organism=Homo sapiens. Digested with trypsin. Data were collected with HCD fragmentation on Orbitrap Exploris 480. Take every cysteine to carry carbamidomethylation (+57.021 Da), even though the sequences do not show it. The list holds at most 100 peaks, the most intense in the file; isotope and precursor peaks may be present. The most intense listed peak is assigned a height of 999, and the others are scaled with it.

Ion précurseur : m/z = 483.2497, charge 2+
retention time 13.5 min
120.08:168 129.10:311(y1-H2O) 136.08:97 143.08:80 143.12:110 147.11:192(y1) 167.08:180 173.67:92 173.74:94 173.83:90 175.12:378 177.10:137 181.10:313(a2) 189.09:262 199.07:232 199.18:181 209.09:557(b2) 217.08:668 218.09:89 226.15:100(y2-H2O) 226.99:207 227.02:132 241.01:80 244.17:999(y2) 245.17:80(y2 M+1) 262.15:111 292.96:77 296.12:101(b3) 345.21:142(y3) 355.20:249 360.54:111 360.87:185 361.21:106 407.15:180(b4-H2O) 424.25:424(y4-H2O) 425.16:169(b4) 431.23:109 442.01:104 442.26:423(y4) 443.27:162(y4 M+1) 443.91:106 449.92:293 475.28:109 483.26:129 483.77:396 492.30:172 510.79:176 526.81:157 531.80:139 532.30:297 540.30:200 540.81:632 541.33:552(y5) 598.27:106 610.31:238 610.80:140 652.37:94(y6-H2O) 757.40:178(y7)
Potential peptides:
1) [-18.0106]-EPSEVPTPK: 75%